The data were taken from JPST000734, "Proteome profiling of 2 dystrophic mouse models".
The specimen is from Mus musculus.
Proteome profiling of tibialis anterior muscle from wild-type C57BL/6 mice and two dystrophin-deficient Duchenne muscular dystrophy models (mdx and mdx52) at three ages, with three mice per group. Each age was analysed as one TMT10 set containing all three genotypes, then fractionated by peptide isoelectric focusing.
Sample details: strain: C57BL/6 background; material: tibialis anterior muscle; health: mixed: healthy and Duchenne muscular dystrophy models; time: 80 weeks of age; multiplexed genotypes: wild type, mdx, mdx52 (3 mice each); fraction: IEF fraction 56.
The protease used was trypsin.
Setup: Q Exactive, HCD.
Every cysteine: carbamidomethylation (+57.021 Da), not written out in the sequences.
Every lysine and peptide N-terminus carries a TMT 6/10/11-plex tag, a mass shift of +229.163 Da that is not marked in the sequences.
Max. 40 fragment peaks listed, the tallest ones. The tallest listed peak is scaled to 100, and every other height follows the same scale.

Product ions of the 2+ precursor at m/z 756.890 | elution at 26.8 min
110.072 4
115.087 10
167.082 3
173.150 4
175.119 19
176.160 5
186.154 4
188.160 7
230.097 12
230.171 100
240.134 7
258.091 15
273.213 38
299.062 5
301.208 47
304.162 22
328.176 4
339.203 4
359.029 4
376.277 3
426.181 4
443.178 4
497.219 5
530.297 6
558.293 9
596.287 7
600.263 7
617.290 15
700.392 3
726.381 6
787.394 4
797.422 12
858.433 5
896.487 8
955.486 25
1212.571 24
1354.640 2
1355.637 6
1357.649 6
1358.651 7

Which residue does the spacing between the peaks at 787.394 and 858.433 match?
Measured gap 71.039 versus residue mass 71.037: a match to alanine (A).

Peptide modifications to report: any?
Negative.

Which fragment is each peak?
- 175.119: y1
- 230.097: internal-PC-28
- 230.171: cleaved tag
- 240.134: internal-PAA
- 258.091: internal-PC
- 273.213: a1
- 301.208: b1
- 304.162: y2
- 339.203: internal-PAAV
- 426.181: internal-PCPA
- 443.178: internal-PSEE
- 497.219: internal-PCPAA
- 530.297: a3
- 558.293: b3
- 596.287: internal-PCPAAV
- 600.263: y5-17
- 617.290: y5
- 726.381: b5
- 787.394: y7
- 797.422: b6
- 858.433: y8
- 896.487: b7
- 955.486: y9
- 1212.571: y11

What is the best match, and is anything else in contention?
APCPAAVPSEER, probability 99%

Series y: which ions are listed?
y1, y2, y5, y7, y8, y9 and y11.